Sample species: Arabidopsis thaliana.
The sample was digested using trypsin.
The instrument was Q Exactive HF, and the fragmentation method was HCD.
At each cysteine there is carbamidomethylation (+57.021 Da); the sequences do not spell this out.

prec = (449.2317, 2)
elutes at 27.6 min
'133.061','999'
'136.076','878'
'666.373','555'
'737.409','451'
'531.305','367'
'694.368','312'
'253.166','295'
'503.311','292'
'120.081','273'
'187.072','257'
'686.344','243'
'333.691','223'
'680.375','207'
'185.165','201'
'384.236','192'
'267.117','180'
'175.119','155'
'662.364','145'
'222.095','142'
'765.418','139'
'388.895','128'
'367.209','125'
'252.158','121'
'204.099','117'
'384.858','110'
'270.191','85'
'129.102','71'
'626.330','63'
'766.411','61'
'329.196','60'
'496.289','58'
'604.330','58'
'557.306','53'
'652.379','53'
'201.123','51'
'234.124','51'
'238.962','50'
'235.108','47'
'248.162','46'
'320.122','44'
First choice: IRNFYAN (prob. 98%)
Mods: none; Molecular formula: C41H60N12O11; Error: -1.8 ppm; Intensity explained: 60%; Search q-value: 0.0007; Measured neutral mass: 896.449 Da; Termini: one end was not made by the enzyme
What each peak is: 133.061 is y1, 204.099 is y2, 270.191 is b2, 384.236 is b3, 531.305 is b4, 694.368 is b5, 187.072 is y2-17, 253.166 is b2-17, 367.209 is b3-17, 503.311 is a4, 666.373 is a5, 235.108 is internal YA, 120.081 is immonium F, 136.076 is immonium Y